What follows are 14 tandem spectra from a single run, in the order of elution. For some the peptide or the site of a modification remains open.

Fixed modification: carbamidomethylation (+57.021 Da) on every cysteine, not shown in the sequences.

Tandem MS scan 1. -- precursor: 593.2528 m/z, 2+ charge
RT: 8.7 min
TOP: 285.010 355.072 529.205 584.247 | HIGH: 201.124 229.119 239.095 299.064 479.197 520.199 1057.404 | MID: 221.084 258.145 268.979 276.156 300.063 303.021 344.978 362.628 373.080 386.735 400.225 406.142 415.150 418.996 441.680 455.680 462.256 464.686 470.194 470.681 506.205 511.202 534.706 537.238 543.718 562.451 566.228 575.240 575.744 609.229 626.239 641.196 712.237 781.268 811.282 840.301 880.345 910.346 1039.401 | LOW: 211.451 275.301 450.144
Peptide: VEVQDDSVEK with a calcium ion in place of two protons (+37.947 Da); the site is not settled
Confidence in the match: 90%
Runners-up: none in contention
Species: Galleria mellonella
Ions assigned: {"a2": 201.12, "b2": 229.12, "y2-H2O": 258.15, "y2": 276.16, "y4": 462.26, "y8-H2O²⁺": 470.19, "y8-NH3²⁺": 470.68, "y8²⁺": 479.20, "y9²⁺": 543.72, "precursor-H2O²⁺": 584.25, "b7": 811.28, "y7-H2O": 840.30, "b8": 910.35, "b9": 1039.40}

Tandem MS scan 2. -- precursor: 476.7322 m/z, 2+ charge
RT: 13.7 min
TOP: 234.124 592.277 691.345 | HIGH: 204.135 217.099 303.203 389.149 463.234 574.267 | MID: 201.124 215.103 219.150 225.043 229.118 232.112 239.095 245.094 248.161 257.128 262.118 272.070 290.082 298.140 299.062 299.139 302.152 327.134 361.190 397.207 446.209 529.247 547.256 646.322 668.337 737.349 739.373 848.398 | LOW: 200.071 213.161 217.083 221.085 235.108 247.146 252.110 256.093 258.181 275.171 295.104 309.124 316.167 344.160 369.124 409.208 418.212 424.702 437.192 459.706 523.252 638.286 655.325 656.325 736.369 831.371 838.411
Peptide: no peptide assigned

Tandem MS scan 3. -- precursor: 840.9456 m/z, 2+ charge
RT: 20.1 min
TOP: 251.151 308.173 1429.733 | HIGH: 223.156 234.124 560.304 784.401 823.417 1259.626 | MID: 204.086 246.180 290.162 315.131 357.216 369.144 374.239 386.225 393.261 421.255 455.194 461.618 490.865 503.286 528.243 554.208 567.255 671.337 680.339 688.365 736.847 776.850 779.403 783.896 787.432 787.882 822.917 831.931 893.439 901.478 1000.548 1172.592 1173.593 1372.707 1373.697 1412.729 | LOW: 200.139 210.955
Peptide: LHGISGDVNVQGEQVK via the M+1 peak
Confidence in the match: 99%
Runners-up: none in contention
Modified residues: none | Intensity explained: 74% | Backbone bonds with an ion: 13 of 15 | Species: Galleria mellonella
Ions assigned: {"a2": 223.16, "y2": 246.18, "b2": 251.15, "b3-H2O": 290.16, "b3": 308.17, "int QGE": 315.13, "y3-NH3": 357.22, "y3": 374.24, "a4": 393.26, "b4": 421.26, "y4": 503.29, "y5": 560.30, "y6-NH3": 671.34, "b7": 680.34, "y6": 688.37, "b8": 779.40, "y15²⁺": 783.90, "y15²⁺ 13C": 784.40, "y7": 787.43, "precursor-NH3²⁺": 831.93, "b9": 893.44, "y8": 901.48, "y9": 1000.55, "y11": 1172.59, "y11 13C": 1173.59, "y12": 1259.63, "y13": 1372.71, "y14": 1429.73}

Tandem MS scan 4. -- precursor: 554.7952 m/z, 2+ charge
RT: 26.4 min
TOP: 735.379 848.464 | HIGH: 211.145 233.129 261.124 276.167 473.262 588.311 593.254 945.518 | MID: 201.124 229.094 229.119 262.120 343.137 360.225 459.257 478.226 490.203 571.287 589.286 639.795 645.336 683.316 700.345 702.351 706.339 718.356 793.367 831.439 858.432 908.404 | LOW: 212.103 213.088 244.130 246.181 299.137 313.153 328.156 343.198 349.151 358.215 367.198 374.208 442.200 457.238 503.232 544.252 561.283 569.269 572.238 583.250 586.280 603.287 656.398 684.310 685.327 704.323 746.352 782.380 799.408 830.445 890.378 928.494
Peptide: YPLFNNNVK
Confidence in the match: 99%
Runners-up: none in contention
Modified residues: none | Intensity explained: 62% | Backbone bonds with an ion: 6 of 8
Ions assigned: {"int PL": 211.15, "int NN": 229.09, "a2": 233.13, "y2": 246.18, "b2": 261.12, "int FN": 262.12, "int NNN": 343.14, "y3-NH3": 343.20, "int PLF": 358.22, "y3": 360.23, "b3": 374.21, "y4-NH3": 457.24, "y8²⁺": 473.26, "int FNNN": 490.20, "y5-NH3": 571.29, "y5": 588.31, "int PLFNNN": 700.35, "y6-NH3": 718.36, "y6": 735.38, "y7-NH3": 831.44, "y7": 848.46, "y8-NH3": 928.49, "y8": 945.52}

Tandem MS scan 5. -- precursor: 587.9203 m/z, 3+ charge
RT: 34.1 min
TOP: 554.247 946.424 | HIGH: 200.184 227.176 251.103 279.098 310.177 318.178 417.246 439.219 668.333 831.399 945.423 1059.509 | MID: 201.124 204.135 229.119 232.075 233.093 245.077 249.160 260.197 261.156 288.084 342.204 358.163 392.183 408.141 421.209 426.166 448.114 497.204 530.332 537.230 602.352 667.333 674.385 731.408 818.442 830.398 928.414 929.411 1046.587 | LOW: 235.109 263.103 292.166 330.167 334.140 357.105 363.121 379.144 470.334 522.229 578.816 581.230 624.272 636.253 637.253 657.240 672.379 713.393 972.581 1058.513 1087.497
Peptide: YDFACN[Deamidated]GDSGSGLVGGGK
Confidence in the match: 95%
Runners-up: none in contention
Modified residues: deamidation on N6 | Intensity explained: 31% | Backbone bonds with an ion: 12 of 17
Ions assigned: {"y2": 204.14, "a2": 251.10, "y3": 261.16, "b2": 279.10, "int N[Deamidated]GD": 288.08, "y4": 318.18, "int DFA": 334.14, "int FAC": 379.14, "y5": 417.25, "b3": 426.17, "int CN[Deamidated]GD": 448.11, "b4": 497.20, "y6": 530.33, "y14-H2O²⁺": 624.27, "b5": 657.24, "y8": 674.39, "y9-H2O": 713.39, "y9": 731.41, "y10": 818.44, "y13-H2O": 1087.50}

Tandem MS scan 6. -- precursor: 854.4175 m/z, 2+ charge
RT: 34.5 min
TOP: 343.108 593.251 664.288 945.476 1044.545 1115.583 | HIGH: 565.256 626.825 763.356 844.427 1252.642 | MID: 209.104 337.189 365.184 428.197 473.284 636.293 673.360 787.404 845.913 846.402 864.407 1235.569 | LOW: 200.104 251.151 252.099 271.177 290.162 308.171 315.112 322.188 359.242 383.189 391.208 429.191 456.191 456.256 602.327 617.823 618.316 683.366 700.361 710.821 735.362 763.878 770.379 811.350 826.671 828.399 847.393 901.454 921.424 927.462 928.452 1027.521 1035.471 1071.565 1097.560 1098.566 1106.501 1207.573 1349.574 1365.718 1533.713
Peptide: no peptide assigned

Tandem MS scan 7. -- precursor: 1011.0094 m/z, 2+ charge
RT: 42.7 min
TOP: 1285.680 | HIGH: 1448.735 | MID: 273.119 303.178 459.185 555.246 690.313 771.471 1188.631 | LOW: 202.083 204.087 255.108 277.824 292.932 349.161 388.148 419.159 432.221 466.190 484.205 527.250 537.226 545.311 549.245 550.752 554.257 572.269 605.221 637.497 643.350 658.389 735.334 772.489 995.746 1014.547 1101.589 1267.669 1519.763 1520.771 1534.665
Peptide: LGESNAYPSSQDIILEGAR via the M+1 peak
Confidence in the match: 99%
Runners-up: none in contention
Modified residues: none | Intensity explained: 76% | Backbone bonds with an ion: 11 of 18 | Species: Galleria mellonella
Ions assigned: {"int SN": 202.08, "int SNA-H2O": 255.11, "int SNA": 273.12, "y3": 303.18, "int GESN": 388.15, "y4": 432.22, "b5-NH3": 484.21, "y5": 545.31, "b6-H2O": 554.26, "b6-NH3": 555.25, "b6": 572.27, "y12²⁺": 643.35, "y6": 658.39, "b7": 735.33, "y7": 771.47, "y9": 1014.55, "y10": 1101.59, "y11": 1188.63, "y12-H2O": 1267.67, "y12": 1285.68, "y13": 1448.74, "y14": 1519.76, "y14 13C": 1520.77}

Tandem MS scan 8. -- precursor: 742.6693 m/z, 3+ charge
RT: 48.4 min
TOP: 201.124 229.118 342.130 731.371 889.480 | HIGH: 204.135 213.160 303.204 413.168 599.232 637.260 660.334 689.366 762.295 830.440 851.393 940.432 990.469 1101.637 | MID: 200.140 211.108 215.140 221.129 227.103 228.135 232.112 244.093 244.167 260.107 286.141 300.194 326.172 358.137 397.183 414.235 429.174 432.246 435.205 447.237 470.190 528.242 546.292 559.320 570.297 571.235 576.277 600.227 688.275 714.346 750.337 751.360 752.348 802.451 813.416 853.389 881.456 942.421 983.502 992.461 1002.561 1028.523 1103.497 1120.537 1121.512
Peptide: EVLPEDAGEYMCVANNEVGK via the M+2 peak
Confidence in the match: 99%
Runners-up: none in contention
Modified residues: only the fixed ones | Intensity explained: 51% | Backbone bonds with an ion: 11 of 19
Ions assigned: {"a2": 201.12, "y2": 204.14, "b2-H2O": 211.11, "b2": 229.12, "int DAG": 244.09, "int EVG": 286.14, "y3": 303.20, "int PED": 342.13, "int NNE": 358.14, "int PEDA": 413.17, "y4-H2O": 414.24, "int ANNE": 429.17, "y4": 432.25, "int PEDAG": 470.19, "y5": 546.29, "int PEDAGE": 599.23, "y6": 660.33, "y7-NH3": 714.35, "y7": 731.37, "y8-NH3": 813.42, "y8": 830.44, "b9": 940.43, "y9": 990.47, "b10": 1103.50, "y10": 1121.51}

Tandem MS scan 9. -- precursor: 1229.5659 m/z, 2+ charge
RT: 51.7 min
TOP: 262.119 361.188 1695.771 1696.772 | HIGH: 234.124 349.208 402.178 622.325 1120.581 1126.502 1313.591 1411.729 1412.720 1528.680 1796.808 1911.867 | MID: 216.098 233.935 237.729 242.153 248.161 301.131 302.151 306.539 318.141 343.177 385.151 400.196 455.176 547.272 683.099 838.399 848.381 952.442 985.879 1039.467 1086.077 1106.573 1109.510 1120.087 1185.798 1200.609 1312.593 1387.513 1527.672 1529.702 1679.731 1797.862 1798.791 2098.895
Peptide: NFVWNTPASQWSSNSECITTK via the M+1 peak
Confidence in the match: 95%
Runners-up: none in contention
Modified residues: only the fixed ones | Intensity explained: 66% | Backbone bonds with an ion: 14 of 20 | Species: Galleria mellonella
Ions assigned: {"int NT": 216.10, "a2": 234.12, "y2": 248.16, "b2": 262.12, "int WN": 301.13, "b3-H2O": 343.18, "y3": 349.21, "b3": 361.19, "int VWN": 400.20, "int WNT": 402.18, "b4": 547.27, "y5": 622.33, "y7": 838.40, "y15²⁺": 848.38, "y8": 952.44, "y9": 1039.47, "y10": 1126.50, "y11": 1312.59, "b11-H2O": 1313.59, "y13": 1527.67, "y13 13C": 1528.68, "y15": 1695.77, "y15 13C": 1696.77, "y16": 1796.81}

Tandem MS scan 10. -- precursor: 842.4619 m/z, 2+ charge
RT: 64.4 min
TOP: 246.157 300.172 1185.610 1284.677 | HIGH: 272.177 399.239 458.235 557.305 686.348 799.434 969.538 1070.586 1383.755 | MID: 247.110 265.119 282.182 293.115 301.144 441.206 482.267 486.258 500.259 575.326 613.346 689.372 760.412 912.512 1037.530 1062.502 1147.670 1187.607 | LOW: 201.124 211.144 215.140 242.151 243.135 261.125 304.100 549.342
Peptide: LWVVDTGLLEVPDAR via the M+1 peak
Confidence in the match: 99%
Runners-up: none in contention
Modified residues: none | Intensity explained: 81% | Backbone bonds with an ion: 11 of 14 | Species: Galleria mellonella
Ions assigned: {"int LE-CO": 215.14, "int LE": 243.14, "y2": 246.16, "a2": 272.18, "b2": 300.17, "b3": 399.24, "y4-NH3": 441.21, "y4": 458.24, "y5": 557.31, "b5": 613.35, "y6": 686.35, "y7": 799.43, "y8": 912.51, "y9": 969.54, "y10": 1070.59, "y11": 1185.61, "y12": 1284.68, "y13": 1383.76}

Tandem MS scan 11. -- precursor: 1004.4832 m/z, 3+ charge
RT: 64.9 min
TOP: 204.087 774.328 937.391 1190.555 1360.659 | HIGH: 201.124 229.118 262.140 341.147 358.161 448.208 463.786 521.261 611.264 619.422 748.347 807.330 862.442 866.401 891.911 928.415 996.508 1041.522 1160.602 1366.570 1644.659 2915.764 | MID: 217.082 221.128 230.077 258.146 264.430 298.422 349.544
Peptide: VEEIKN[Deamidated]AQQLVLDYSDNIYYYGEDK via the M+1 peak
Confidence in the match: 60%
Runners-up: VEEIKNAQ[Deamidated]QLVLDYSDNIYYYGEDK via the M+1 peak [15%]; VEEIKNAQQ[Deamidated]LVLDYSDNIYYYGEDK via the M+1 peak [15%]
Ions assigned for the first candidate: {"a2": 201.12, "b2": 229.12, "y2": 262.14, "b3": 358.16, "y4": 448.21, "b9²⁺": 521.26, "y5": 611.26, "y6": 774.33, "y7": 937.39, "b9": 1041.52, "y11": 1366.57, "y13": 1644.66}

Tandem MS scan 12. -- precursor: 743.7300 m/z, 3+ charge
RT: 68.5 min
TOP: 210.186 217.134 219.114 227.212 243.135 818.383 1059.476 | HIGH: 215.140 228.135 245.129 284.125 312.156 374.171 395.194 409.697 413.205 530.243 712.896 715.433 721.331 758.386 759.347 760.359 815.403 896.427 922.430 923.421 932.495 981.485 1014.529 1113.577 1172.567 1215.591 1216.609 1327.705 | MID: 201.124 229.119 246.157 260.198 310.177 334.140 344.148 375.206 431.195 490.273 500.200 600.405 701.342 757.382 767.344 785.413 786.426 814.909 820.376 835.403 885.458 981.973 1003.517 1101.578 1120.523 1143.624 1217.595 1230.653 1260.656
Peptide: LEVPVDTFPSGEEIDQVLLK via the M+1 peak
Confidence in the match: 90%
Runners-up: none in contention
Modified residues: none | Intensity explained: 14% | Backbone bonds with an ion: 7 of 19 | Species: Galleria mellonella
Ions assigned: {"a2": 215.14, "b2": 243.14, "y2": 260.20, "y5": 600.41, "y6": 715.43, "y10": 1143.62, "y11": 1230.65, "y12": 1327.71}

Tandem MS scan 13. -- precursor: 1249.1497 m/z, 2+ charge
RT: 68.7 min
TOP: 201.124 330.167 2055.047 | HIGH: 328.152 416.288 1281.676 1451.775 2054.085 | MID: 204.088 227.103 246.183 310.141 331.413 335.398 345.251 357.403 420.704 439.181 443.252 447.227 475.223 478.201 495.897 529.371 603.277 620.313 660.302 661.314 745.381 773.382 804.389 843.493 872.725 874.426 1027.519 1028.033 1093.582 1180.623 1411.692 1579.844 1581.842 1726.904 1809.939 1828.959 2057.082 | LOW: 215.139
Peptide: SIEIPETFQGITSSYAQDIAVVK via the M+1 peak
Confidence in the match: 98%
Runners-up: none in contention
Modified residues: none | Intensity explained: 64% | Backbone bonds with an ion: 14 of 22 | Species: Galleria mellonella
Ions assigned: {"b2": 201.12, "int IT": 215.14, "int PE": 227.10, "y2": 246.18, "int PET-H2O": 310.14, "int PET": 328.15, "b3": 330.17, "y3": 345.25, "y4": 416.29, "int TSSY": 439.18, "b4": 443.25, "int PETF": 475.22, "y5": 529.37, "int PETFQ": 603.28, "int PETFQG": 660.30, "y8": 843.49, "y19²⁺": 1027.52, "y10": 1093.58, "y11": 1180.62, "y12": 1281.68, "y14": 1451.78, "y15": 1579.84, "y16": 1726.90, "y17-H2O": 1809.94}

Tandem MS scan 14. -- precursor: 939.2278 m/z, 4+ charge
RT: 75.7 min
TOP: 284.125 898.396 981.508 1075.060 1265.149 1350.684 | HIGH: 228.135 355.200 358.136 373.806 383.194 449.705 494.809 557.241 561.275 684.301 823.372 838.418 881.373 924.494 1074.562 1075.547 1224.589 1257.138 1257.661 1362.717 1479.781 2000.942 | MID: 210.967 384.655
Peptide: NDQAQNNLLNVPDAVWN[Deamidated]GPTIKPFVALFDNYHK
Confidence in the match: 65%
Runners-up: NDQAQNNLLNVPDAVWNGPTIKPFVALFDNYHK via the M+1 peak [20%]
The extra dalton could be deamidation or an isotope peak.
Species: Galleria mellonella
Ions assigned for the first candidate: {"int NL": 228.14, "int PDA": 284.13, "b3": 358.14, "int VPDA": 383.19, "b5": 557.24, "y4": 561.28, "int PDAVWN[Deamidated]": 684.30, "y6": 823.37, "b8-NH3": 881.37, "b8": 898.40, "y17²⁺": 981.51, "y18²⁺": 1074.56, "y18²⁺ 13C": 1075.06, "b11": 1224.59, "y22-NH3²⁺": 1257.14, "y11": 1350.68}

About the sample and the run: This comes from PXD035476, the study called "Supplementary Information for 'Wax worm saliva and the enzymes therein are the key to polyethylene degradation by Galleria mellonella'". organism=Galleria mellonella. Sample details: material: saliva; time: larva; medium: beeswax. Digest: trypsin. Spectra from Q Exactive HF.